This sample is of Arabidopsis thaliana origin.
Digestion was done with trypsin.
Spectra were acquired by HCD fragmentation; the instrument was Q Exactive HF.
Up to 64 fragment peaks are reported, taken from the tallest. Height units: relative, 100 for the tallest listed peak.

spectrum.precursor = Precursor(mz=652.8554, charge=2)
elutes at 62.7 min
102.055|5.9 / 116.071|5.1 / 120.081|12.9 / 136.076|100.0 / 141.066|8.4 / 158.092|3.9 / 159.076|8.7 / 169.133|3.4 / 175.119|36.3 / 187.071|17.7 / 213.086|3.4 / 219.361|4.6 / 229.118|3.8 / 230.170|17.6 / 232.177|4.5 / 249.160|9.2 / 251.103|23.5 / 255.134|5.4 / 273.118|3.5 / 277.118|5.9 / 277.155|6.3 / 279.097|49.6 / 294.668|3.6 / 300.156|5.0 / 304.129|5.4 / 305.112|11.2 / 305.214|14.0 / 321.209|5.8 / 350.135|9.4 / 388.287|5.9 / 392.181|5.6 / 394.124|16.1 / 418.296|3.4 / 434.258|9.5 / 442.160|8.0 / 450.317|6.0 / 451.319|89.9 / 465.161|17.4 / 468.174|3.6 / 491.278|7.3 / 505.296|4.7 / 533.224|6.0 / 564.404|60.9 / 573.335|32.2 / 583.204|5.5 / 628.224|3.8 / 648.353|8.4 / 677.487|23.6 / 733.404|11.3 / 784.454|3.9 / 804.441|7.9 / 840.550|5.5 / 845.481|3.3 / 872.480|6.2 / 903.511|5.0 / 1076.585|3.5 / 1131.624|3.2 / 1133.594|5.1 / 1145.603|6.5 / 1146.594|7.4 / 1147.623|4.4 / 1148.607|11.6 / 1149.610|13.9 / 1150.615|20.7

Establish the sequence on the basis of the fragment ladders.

The precursor at m/z 652.8554 with charge 2+ has a neutral mass of 1303.696 Da.

y series (read from the C-terminus; start 19.018, water plus a proton):
y1 451.319: +432.301 = K(+304.21)
y2 564.404: +113.085 = L/I
y3 677.487: +113.083 = L/I
y4 840.550: +163.063 = Y
MH+ minus the last y ion: 464.15 = an unresolved gap

From a start of one proton (1.007), the b ions read from the N-terminal end:
b? 187.071: +186.064 = a gap that may be W, or A + D, or E + G (this step gives no order)
b? 350.135: +163.064 = Y
b? 465.161: +115.026 = D
b? 628.224: +163.063 = Y
Last b ion to MH+ minus water: 658.47 = an unresolved gap

The steps fix <186.064>YDYLLK[+304.2071], where a mass stands for residues that they leave open. Each L may be isoleucine.

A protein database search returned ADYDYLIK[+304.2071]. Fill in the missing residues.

Gap 186.064 -> AD (186.064)
Calculated mass 1303.698 Da; observed 1303.696 Da.

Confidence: confident
Peaks accounted for:
immonium Y 136.076
y1+ 451.319
y2+ 564.404
internal DY 279.097
y3+ 677.487
internal DY-CO 251.103
b2+ 187.071
b4+ 465.161
internal DYD 394.124
whole tag 305.214
b3+ 350.135
internal YL-CO 249.160
a2+ 159.076
internal YDY 442.160
internal YL 277.155
internal DYL 392.181
y4+ 840.550
b5+ 628.224